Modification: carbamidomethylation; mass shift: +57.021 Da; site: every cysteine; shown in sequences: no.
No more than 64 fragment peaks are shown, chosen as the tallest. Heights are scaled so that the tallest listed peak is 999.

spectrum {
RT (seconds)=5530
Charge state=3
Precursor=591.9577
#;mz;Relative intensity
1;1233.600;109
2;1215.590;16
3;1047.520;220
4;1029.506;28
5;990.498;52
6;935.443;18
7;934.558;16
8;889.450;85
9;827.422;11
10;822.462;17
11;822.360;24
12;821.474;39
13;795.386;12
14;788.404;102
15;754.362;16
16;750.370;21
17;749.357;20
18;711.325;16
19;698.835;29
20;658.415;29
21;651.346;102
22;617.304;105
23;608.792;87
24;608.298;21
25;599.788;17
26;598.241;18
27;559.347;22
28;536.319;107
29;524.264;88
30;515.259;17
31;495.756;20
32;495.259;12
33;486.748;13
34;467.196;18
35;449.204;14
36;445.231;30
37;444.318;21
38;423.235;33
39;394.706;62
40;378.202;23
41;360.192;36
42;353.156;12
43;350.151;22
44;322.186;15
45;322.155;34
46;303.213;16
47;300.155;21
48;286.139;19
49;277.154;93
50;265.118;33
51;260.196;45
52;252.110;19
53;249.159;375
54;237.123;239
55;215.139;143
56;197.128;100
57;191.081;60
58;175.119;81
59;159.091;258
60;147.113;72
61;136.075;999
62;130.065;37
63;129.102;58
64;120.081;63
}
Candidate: YLTYWGTTHDLTFR - 0.99
Mods: none; Monoisotopic mass: 1772.8522 Da; Precursor mass error: -0.5 ppm; Share of listed intensity explained: 85%; Bond coverage: 12 of 13; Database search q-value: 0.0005; Observed mass: 1772.851 Da; Residues whose order the peaks leave open: Y1-L2
Peaks accounted for: 175.119 -> y1 | 322.186 -> y2 | 423.235 -> y3 | 536.319 -> y4 | 651.346 -> y5 | 788.404 -> y6 | 394.706 -> y6++ | 889.450 -> y7 | 445.231 -> y7++ | 990.498 -> y8 | 495.756 -> y8++ | 1047.520 -> y9 | 524.264 -> y9++ | 1233.600 -> y10 | 617.304 -> y10++ | 698.835 -> y11++ | 749.357 -> y12++ | 277.154 -> b2 | 378.202 -> b3 | 486.748 -> y8-H2O++ | 1029.506 -> y9-H2O | 515.259 -> y9-H2O++ | 1215.590 -> y10-H2O | 608.298 -> y10-H2O++ | 608.792 -> y10-NH3++ | 360.192 -> b3-H2O | 249.159 -> a2 | 197.128 -> internal LT-H2O | 215.139 -> internal LT | 237.123 -> internal TY-CO | 265.118 -> internal TY | 322.155 -> internal YW-CO | 350.151 -> internal YW | 120.081 -> F immonium | 136.075 -> Y immonium | 159.091 -> W immonium

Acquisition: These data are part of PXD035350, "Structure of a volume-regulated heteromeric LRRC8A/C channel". Organisms in this study: Homo sapiens and Mus musculus. Digestion enzyme: trypsin. Acquisition instrument: Orbitrap Exploris 480.